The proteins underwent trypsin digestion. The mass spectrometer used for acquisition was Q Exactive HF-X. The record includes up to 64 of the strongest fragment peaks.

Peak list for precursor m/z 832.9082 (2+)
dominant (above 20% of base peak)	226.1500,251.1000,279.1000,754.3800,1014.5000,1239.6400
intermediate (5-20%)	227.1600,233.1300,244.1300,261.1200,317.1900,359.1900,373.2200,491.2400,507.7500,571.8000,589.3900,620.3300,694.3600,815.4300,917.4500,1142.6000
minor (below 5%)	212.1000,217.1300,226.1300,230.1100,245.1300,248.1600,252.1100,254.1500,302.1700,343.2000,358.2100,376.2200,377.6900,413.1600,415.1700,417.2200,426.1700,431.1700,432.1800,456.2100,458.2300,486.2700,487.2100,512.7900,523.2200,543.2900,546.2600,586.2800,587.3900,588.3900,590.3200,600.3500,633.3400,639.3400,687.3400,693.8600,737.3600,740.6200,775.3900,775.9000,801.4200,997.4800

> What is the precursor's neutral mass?
Neutral mass: 1663.802 Da; formula: (m/z − 1.00728) × 2.

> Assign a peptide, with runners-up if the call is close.
DYFPKPYPNPEAAR
Match confidence: 99%

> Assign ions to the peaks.
245.1300 is internal-FP, 251.1000 is a(2), 279.1000 is b(2), 317.1900 is y(3), 373.2200 is internal-FPK, 377.6900 is y(7)^2, 426.1700 is b(3), 456.2100 is b(7)^2, 486.2700 is internal-PKPY, 507.7500 is y(9)^2, 523.2200 is b(4), 543.2900 is y(5), 571.8000 is y(10)^2, 620.3300 is y(11)^2, 693.8600 is y(12)^2, 694.3600 is y(12)^2 isotope, 737.3600 is y(7)-NH3, 754.3800 is y(7), 775.3900 is y(13)^2, 917.4500 is y(8), 997.4800 is y(9)-NH3, 1014.5000 is y(9), 1142.6000 is y(10), 1239.6400 is y(11)

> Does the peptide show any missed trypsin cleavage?
Missed cleavages: none.